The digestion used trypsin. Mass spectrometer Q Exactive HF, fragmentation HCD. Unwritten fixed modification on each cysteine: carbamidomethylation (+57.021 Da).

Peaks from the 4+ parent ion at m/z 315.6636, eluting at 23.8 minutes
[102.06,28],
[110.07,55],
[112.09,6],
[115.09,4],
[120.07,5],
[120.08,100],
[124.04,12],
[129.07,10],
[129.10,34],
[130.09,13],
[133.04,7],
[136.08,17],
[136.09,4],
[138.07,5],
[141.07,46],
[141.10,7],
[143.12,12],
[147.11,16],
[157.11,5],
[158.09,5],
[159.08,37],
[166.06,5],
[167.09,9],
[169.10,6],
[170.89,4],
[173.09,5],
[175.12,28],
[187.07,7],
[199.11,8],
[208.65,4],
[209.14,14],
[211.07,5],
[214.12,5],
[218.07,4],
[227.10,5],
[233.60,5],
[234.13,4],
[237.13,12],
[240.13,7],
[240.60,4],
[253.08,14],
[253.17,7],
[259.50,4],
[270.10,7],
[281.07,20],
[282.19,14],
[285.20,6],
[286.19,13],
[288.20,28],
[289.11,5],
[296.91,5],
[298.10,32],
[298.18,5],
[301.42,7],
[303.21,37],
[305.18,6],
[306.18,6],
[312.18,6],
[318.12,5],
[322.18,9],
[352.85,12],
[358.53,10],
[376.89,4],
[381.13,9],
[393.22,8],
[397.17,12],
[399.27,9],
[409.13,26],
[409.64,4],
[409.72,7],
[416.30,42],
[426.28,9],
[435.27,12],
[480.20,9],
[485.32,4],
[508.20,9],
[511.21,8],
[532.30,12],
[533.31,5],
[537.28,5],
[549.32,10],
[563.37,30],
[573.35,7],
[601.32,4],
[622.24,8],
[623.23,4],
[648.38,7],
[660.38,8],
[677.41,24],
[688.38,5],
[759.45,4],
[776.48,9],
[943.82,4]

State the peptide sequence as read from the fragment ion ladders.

Precursor m/z = 315.6636, charge = 4+, neutral mass = 1258.625 Da.

From a start of water plus a proton (19.018), the y ions read from the C-terminal end:
y1 147.11: +128.09 = K
y2 303.21: +156.10 = R
y3 416.30: +113.09 = L/I
y4 563.37: +147.07 = F
y5 677.41: +114.04 = N
y6 776.48: +99.07 = V
From: last y ion; to: whole peptide (MH+); difference: 483.15 = an unassigned stretch

Together the steps give [483.15]VNFLRK, with each open stretch written as its mass. Leu and Ile weigh the same, so both are written L.

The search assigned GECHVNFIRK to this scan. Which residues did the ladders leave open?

483.15 Da is GEC[+57.0215]H, whose residues add up to 483.154.
Its calculated mass is 1258.624 Da, and the precursor gives 1258.625.

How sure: confident, 99%
Fragment assignments: 102.06 immonium E, 110.07 immonium H, 112.09 immonium R-NH3, 120.08 immonium F, 129.10 y1-H2O, 130.09 y1-NH3, 133.04 immonium C(cam), 147.11 y1, 159.08 a2, 187.07 b2, 208.65 y3^2, 259.50 y6^3, 282.19 y4^2, 285.20 y2-H2O, 286.19 y2-NH3, 303.21 y2, 305.18 y7^3, 358.53 y8^3, 397.17 internal-CHV, 399.27 y3-NH3, 416.30 y3, 511.21 internal-CHVN, 563.37 y4, 677.41 y5, 759.45 y6-NH3, 776.48 y6